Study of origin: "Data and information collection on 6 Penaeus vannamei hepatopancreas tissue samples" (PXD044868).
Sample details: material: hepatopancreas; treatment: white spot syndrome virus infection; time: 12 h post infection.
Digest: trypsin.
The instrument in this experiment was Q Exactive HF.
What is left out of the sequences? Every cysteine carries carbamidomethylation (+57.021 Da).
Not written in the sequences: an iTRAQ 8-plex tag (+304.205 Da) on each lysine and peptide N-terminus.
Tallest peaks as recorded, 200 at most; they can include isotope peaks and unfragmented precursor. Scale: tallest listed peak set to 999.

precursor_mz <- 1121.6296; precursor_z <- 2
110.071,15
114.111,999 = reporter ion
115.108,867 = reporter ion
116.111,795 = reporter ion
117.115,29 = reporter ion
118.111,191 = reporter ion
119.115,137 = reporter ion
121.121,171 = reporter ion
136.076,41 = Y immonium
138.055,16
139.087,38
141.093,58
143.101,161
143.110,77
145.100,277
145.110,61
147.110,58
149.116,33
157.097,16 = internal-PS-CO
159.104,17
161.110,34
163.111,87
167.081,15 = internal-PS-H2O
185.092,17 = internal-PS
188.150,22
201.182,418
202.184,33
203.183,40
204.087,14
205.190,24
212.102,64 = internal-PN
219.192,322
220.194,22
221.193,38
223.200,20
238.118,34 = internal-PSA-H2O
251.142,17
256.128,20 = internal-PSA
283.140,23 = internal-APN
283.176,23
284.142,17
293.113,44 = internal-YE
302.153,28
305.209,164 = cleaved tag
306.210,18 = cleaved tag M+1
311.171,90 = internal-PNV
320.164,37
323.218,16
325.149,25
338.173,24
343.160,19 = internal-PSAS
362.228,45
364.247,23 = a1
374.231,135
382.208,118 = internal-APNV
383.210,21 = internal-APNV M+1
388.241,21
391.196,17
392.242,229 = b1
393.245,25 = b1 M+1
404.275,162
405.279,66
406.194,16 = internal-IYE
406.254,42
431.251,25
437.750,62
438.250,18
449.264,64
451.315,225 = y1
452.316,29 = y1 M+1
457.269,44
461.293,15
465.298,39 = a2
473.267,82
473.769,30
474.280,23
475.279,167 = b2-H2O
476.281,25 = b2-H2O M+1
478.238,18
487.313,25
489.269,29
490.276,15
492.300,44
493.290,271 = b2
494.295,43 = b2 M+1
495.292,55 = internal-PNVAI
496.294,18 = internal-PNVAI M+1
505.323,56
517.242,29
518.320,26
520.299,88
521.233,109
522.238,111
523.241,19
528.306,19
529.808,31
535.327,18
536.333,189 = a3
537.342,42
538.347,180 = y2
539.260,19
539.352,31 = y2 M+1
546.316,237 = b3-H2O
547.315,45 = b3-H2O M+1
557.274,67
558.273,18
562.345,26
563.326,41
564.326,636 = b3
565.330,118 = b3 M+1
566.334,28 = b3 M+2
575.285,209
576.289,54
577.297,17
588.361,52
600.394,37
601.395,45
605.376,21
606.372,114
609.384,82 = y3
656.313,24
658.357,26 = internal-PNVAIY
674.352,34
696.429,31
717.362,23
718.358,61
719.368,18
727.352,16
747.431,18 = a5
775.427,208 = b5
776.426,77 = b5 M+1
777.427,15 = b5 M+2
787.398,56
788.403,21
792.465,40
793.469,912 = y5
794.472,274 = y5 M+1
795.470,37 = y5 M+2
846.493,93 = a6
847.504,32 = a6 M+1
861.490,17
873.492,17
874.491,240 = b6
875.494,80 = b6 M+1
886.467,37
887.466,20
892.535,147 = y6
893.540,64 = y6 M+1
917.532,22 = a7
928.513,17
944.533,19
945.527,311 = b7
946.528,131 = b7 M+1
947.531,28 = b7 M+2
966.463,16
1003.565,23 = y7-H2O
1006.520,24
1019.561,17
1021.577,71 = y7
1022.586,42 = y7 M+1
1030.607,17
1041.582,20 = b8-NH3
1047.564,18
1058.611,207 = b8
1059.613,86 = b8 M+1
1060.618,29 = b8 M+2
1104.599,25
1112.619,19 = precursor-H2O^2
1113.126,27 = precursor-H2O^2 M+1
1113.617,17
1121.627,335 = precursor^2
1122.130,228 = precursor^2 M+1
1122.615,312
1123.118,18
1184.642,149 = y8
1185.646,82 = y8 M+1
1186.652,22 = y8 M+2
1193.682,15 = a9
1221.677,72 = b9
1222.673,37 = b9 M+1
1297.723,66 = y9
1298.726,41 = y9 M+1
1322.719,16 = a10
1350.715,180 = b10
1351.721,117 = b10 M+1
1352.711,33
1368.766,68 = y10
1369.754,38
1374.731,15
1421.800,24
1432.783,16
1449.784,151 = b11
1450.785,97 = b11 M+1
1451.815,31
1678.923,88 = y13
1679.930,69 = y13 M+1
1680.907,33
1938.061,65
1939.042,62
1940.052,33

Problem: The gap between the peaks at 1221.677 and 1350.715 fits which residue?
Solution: Gap: 129.038 | Match: glutamate (E) | Residue mass: 129.043

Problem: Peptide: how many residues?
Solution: Residues: 16.

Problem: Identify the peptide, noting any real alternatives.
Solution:
* STAPNVAIYEVPSASK (0.99)

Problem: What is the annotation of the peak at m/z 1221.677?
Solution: The annotation at m/z 1221.677 is b9, which stands for the first 9 residues (STAPNVAIY), charge 1+.

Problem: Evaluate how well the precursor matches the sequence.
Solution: From the calculated m/z, 1121.6306, an error of -0.9 ppm follows.

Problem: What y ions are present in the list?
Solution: y1, y2, y3, y5, y6, y7, y8, y9, y10 and y13.